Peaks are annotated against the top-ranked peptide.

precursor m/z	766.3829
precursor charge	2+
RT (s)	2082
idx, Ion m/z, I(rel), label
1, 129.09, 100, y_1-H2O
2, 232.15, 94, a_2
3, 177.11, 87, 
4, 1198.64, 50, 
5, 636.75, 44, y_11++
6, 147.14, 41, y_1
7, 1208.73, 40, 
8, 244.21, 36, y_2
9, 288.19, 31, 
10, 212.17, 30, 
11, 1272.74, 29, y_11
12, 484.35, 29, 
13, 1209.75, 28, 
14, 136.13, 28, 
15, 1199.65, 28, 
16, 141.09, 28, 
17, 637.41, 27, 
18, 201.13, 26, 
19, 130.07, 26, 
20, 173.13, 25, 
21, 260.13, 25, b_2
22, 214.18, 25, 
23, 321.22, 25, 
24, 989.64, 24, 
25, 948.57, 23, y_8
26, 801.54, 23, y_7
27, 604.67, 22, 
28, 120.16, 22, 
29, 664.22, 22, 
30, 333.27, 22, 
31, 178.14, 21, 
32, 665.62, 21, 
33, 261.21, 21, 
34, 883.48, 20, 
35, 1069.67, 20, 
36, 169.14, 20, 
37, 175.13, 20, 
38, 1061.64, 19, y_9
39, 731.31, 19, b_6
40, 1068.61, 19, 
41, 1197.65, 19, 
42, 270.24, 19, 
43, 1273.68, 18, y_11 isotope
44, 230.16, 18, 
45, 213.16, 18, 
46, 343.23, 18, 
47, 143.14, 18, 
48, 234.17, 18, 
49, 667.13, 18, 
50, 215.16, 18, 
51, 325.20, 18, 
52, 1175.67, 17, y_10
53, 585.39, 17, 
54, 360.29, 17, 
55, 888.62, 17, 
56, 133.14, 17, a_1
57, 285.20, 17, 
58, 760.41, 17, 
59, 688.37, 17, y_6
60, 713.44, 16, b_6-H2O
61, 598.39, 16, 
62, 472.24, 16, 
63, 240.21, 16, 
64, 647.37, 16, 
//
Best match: C[Carbamidomethyl]VPNLM[Oxidation]LQQTSPK (99%)
Modified residues: carbamidomethylation on C1 and oxidation on M6 | Molecular formula: C64H110N18O21S2 | Precursor mass error: -1.4 ppm | Matched intensity: 32% | Bonds covered: 8 of 12 | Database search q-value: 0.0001 | Organism: Exaiptasia diaphana | Stretches of unproven order: C1-V2, Q8-S11

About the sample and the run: Sample origin: Exaiptasia diaphana. The sample: material: host tissue fraction (symbionts removed). Protease for the digest: trypsin. Fragment spectra were generated by HCD and measured on Orbitrap Fusion Lumos. MS2 resolution: low (0.5 m/z tolerance).